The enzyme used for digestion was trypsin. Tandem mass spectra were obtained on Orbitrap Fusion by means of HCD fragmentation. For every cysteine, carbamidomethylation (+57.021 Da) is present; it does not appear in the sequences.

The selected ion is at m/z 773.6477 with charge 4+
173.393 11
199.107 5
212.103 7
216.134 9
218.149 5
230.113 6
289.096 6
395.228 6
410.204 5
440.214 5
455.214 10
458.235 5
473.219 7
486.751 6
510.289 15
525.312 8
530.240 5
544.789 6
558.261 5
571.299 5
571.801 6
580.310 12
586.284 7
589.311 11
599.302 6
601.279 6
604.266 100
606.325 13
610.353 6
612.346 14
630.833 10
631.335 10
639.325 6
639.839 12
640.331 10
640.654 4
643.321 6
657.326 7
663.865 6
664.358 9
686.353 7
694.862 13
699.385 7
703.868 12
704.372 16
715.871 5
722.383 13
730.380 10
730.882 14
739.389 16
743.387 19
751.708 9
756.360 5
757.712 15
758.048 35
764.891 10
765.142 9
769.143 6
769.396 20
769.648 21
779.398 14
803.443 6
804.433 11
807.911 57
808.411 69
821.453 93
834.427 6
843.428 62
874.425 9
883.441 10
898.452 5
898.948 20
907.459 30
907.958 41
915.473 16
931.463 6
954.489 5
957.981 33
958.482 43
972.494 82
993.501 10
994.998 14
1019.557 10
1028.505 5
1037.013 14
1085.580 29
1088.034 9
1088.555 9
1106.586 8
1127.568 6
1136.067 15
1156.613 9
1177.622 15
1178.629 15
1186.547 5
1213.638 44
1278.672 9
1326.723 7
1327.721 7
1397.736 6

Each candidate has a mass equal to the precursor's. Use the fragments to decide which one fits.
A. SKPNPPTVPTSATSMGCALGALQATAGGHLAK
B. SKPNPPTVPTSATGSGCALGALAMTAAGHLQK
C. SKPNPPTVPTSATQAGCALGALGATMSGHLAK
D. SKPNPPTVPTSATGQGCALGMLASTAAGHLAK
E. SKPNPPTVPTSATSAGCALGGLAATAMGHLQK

SKPNPPTVPTSATQAGCALGALGATMSGHLAK, listed as C. b and y ions matched: 18 for A, 18 for B, 34 for C, 18 for D and 17 for E.

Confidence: 99%
Fragment matches: 199.107 [b2-NH3]; 212.103 [PN internal]; 216.134 [b2]; 218.149 [y2]; 230.113 [TQ internal]; 289.096 [AGC internal]; 395.228 [PPTV internal]; 410.204 [b4-NH3]; 458.235 [y9^2+]; 486.751 [y10^2+]; 525.312 [y5]; 544.789 [b11-H2O^2+]; 580.310 [b12-H2O^2+]; 586.284 [PTSATQ internal]; 589.311 [b12^2+]; 606.325 [PNPPTV internal]; 612.346 [y6]; 630.833 [b13-H2O^2+]; 631.335 [b13-H2O^2+ iso1]; 639.839 [b13^2+]; 663.865 [y14^2+]; 694.862 [b14-H2O^2+]; 699.385 [y15^2+]; 703.868 [b14^2+]; 704.372 [b7-H2O]; 722.383 [b7]; 730.380 [b15-H2O^2+]; 730.882 [b15-H2O^2+ iso1]; 739.389 [b15^2+]; 743.387 [y7]; 757.712 [y24^3+]; 758.048 [y24^3+ iso1]; 769.143 [parent-H2O^4+]; 769.396 [parent-NH3^4+]; 769.648 [parent-NH3^4+ iso1]; 779.398 [y16^2+]; 803.443 [b8-H2O]; 804.433 [b8-NH3]; 807.911 [y17^2+]; 808.411 [y17^2+ iso1]; 821.453 [b8]; 834.427 [y18-H2O^2+]; 843.428 [y18^2+]; 874.425 [b18-H2O^2+]; 898.452 [y9-NH3]; 898.948 [y19-NH3^2+]; 907.459 [y19^2+]; 907.958 [y19^2+ iso1]; 915.473 [y9]; 931.463 [b19-NH3^2+]; 954.489 [y10-H2O]; 957.981 [y20^2+]; 958.482 [y20^2+ iso1]; 972.494 [y10]; 993.501 [y21^2+]; 994.998 [b21-H2O^2+]; 1019.557 [b10]; 1028.505 [y22-NH3^2+]; 1037.013 [y22^2+]; 1085.580 [y11]; 1106.586 [b11]; 1136.067 [y24^2+]; 1156.613 [y12]; 1177.622 [b12]; 1178.629 [b12 iso1]; 1213.638 [y13]; 1278.672 [b13]; 1326.723 [y14]; 1327.721 [y14 iso1]